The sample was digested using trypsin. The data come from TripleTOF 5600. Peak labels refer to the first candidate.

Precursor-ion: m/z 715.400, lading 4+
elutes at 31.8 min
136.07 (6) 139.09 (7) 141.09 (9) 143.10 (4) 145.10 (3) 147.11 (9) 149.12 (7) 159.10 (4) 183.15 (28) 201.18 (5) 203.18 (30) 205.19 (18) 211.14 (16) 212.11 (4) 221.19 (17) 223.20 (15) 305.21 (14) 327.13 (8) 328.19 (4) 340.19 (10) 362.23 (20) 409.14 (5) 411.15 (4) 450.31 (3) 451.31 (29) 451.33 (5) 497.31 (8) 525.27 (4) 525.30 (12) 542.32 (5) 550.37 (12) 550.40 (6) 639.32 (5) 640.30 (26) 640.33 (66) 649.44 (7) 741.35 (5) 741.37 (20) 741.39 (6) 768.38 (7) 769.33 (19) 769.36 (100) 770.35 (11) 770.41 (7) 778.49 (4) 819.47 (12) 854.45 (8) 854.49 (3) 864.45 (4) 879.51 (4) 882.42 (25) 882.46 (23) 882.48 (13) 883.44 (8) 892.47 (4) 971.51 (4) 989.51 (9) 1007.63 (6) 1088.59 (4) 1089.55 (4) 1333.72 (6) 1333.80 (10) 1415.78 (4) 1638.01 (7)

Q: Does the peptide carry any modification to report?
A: Yes. Mods: an iTRAQ 8-plex tag on the N-terminus, an iTRAQ 8-plex tag on K12 and an iTRAQ 8-plex tag on K17.

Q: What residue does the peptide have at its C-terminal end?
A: Lysine, K.

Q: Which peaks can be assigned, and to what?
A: 136.07 Imm-Y, 327.13 internal PND, 362.23 b1, 451.31 y1, 497.31 a2, 525.30 b2, 550.40 y2, 640.33 b3, 741.37 a4, 769.36 b4, 778.49 y4, 819.47 y9^2, 854.45 a5, 864.45 b5-18, 882.46 b5, 989.51 internal PNDK(itraq8)TE

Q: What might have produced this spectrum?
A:
  (itraq8)-GYDEIPLEPNDK(itraq8)TEVVK(itraq8) [high]

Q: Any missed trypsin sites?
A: 1, on the C-terminal side of K12.

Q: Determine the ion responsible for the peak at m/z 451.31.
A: It is y1 at m/z 451.31: the last residue (K), charge 1+.

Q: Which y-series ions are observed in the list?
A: y1, y2, y4 and y9.

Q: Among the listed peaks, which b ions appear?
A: b1, b2, b3, b4 and b5.